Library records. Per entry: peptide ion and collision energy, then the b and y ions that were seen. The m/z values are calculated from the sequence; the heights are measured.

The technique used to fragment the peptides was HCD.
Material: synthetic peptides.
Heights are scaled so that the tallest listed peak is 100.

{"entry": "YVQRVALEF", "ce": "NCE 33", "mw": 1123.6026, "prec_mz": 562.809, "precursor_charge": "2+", "peak_mz": [166.0863,263.1390,274.1530,295.1288,323.6872,359.2057,415.7478,547.2987,646.3671,717.4042,734.4196,830.4883,862.4781,959.5309,961.5466], "height": [100,62,4,6,6,10,4,24,16,75,12,94,75,79,14], "label": ["y1","b2","b4(2+)","y2","b5(2+)","b6(2+)","b7(2+)","b4","b5","b6","y6","b7","y7","b8","y8"]}

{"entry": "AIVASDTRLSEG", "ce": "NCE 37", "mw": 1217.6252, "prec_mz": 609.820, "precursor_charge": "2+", "peak_mz": [185.1284,205.0819,284.1969,292.1139,355.2340,405.1980,561.2991,662.3468,777.3737,814.4418,864.4058,935.4429,1014.5579,1034.5112], "height": [71,1,19,2,2,1,4,100,14,3,53,79,1,53], "label": ["b2","y2","b3","y3","b4","y4","y5","y6","y7","b8","y8","y9","b10","y10"]}

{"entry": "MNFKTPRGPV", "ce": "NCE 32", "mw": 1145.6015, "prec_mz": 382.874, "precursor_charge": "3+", "peak_mz": [118.0863,215.1390,246.0907,263.1608,272.1605,377.7321,393.1591,428.2616,451.2664,466.7422,508.2878,525.3143,626.3621,754.4570,901.5254], "height": [10,7,7,5,3,11,2,10,3,3,18,100,83,43,2], "label": ["y1","y2","b2","y5(2+)","y3","y7(2+)","b3","y4","y8(2+)","b8(2+)","y9(2+)","y5","y6","y7","y8"]}

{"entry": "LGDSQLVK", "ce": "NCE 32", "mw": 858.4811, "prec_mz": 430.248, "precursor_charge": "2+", "peak_mz": [147.1128,171.1128,246.1812,286.1397,359.2653,487.3239,501.2303,574.3559,689.3828,746.4043], "height": [13,15,11,4,5,3,17,23,26,100], "label": ["y1","b2","y2","b3","y3","y4","b5","y5","y6","y7"]}

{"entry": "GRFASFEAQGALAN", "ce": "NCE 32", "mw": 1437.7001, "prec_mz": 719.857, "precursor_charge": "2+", "peak_mz": [133.0608,204.0979,214.1299,317.1819,361.1983,388.2191,398.1928,432.2354,433.7114,445.2405,497.7407,519.2674,526.2514,561.7700,573.2991,618.3120,644.3362,666.3358,795.3784,866.4155,994.4741,1051.4956,1122.5327,1235.6167,1306.6538], "height": [60,53,4,12,2,2,5,10,12,4,16,9,70,23,2,4,1,14,40,29,30,21,100,36,8], "label": ["y1","y2","b2","y3","b3","y4","b7(2+)","b4","b8(2+)","y5","b9(2+)","b5","b10(2+)","b11(2+)","y6","b12(2+)","y7","b6","b7","b8","b9","b10","b11","b12","b13"]}

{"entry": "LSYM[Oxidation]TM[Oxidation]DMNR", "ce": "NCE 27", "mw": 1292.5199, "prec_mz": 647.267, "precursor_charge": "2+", "peak_mz": [175.1190,201.1234,289.1619,364.1867,420.2024,465.6775,511.2221,535.2293,547.2092,590.7252,682.2647,783.3124,930.3478,1093.4111,1180.4431], "height": [9,21,10,5,15,21,12,21,100,26,23,68,37,24,18], "label": ["y1","b2","y2","b3","y3","y7(2+)","b4","y4","y8(2+)","y9(2+)","y5","y6","y7","y8","y9"]}